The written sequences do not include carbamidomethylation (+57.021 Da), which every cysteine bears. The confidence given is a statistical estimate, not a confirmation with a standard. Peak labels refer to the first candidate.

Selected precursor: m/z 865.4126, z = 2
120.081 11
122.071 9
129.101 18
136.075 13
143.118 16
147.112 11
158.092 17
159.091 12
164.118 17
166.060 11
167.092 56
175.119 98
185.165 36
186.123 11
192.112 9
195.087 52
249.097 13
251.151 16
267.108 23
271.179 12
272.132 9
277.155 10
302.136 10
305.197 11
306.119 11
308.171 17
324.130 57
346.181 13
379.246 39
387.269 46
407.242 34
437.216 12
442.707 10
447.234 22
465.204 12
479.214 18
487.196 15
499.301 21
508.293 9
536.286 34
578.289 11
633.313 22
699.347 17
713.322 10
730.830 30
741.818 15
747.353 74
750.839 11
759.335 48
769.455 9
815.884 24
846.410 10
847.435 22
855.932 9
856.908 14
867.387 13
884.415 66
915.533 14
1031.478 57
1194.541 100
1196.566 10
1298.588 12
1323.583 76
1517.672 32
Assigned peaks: {"Imm-F": 120.08, "Imm-Y": 136.08, "y1-NH3+": 158.09, "Imm-W": 159.09, "internal GH-CO": 167.09, "y1+": 175.12, "a2+": 185.17, "internal GH": 195.09, "internal HE-H2O": 249.10, "internal HE": 267.11, "y2-NH3+": 272.13, "internal GHE-H2O": 306.12, "internal IGH": 308.17, "internal GHE": 324.13, "y3+": 346.18, "a4+": 379.25, "b4+": 407.24, "internal IGHE": 437.22, "y7++": 442.71, "y4+": 447.23, "internal GHEY": 487.20, "b5+": 536.29, "y5+": 633.31, "b6+": 699.35, "y11++": 730.83, "y6+": 747.35, "y12++": 759.34, "y13++": 815.88, "b7+": 846.41, "precursor-NH3++": 856.91, "y7-NH3+": 867.39, "y7+": 884.42, "y8+": 1031.48, "y9+": 1194.54, "y10+": 1323.58, "y12+": 1517.67}
Best candidate: VIGHEYFHNWTGNR (99%)
Elemental formula: C79H108N24O21
Calculated monoisotopic mass: 1728.8121 Da
Error: -0.8 ppm
Share of listed intensity explained: 75%
Bond coverage: 12 of 13
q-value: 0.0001
Protein match: Aminopeptidase N (pepN, P04825)
Protein's organism: Escherichia coli
Stretches of unproven order: G12-N13

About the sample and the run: Source species: Escherichia coli. Proteolysis: trypsin. The spectra come from Q Exactive, and fragmentation was by HCD.